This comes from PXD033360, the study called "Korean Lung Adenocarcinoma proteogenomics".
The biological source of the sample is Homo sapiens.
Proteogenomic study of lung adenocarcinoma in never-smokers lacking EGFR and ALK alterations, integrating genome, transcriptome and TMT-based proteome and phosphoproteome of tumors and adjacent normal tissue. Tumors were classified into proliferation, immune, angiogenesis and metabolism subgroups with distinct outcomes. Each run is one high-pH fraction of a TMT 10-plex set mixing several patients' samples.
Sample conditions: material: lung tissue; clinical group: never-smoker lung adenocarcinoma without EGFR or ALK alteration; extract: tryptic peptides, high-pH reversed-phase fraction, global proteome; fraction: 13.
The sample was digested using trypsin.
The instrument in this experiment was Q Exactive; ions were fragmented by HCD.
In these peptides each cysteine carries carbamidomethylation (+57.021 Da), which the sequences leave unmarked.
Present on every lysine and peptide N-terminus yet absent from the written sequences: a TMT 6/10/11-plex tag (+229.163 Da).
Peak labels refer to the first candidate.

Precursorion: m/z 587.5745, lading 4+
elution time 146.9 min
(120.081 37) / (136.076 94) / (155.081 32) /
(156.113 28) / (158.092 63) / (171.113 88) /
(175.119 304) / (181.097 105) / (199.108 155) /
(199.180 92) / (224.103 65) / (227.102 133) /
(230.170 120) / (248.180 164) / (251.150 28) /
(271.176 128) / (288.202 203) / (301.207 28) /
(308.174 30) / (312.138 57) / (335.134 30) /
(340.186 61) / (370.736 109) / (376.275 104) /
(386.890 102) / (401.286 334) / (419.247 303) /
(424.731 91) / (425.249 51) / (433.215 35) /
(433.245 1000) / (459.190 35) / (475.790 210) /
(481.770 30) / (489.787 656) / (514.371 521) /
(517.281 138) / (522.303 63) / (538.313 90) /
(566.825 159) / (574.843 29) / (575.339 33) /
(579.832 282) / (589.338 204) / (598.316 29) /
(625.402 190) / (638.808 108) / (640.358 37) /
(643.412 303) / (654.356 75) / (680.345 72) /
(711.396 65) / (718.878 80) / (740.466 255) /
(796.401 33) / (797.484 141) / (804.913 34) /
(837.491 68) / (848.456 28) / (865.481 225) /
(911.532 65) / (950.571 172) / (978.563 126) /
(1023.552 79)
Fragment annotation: 175.119: y1, 288.202: y2, 401.286: y3, 514.371: y4, 643.412: y5, 740.466: y6, 370.736: y6²⁺, 797.484: y7, 911.532: y8, 251.150: b2²⁺, 308.174: b3²⁺, 865.481: b5, 433.245: b5²⁺, 978.563: b6, 489.787: b6²⁺, 538.313: b7²⁺, 654.356: b9²⁺, 718.878: b10²⁺, 158.092: y1-NH3, 271.176: y2-NH3, 625.402: y5-H2O, 1023.552: y9-NH3, 598.316: b3-NH3, 711.396: b4-NH3, 848.456: b5-NH3, 424.731: b5-NH3²⁺, 579.832: b8-H2O²⁺, 837.491: a5, 950.571: a6, 155.081: int. GP, 171.113: int. PT-CO, 181.097: int. PT-H2O, 199.108: int. PT, 227.102: int. PE, 340.186: int. PEL, 459.190: int. PTME, 230.170: whole tag
Suggested sequence: DRNLHIPTMENGPELILR (99%)
PTMs: only the fixed ones
Molecular formula: C99[13C]4H172N29[15N]O30S
Monoisotopic mass: 2346.2681 Da
Error: +0.3 ppm
Matched intensity: 73%
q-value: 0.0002
Protein match: Branched-chain-amino-acid aminotransferase, mitochondrial (BCAT2, O15382)
Taxon: Homo sapiens